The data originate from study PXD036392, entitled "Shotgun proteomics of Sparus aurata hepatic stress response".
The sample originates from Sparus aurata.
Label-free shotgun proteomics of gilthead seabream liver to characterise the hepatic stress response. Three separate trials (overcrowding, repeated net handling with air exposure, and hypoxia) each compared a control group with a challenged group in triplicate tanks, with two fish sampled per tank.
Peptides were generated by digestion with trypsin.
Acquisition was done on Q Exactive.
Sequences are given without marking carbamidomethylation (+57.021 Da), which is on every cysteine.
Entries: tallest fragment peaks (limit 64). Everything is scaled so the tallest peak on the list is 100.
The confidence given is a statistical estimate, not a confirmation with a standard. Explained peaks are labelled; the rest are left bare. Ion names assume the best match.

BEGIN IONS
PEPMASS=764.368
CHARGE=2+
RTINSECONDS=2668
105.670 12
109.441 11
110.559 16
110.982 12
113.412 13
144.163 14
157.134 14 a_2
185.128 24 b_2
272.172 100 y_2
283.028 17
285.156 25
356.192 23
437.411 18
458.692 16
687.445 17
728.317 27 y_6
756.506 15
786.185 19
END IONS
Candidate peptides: {"ALLSSQEAPEDDPR": "60%"}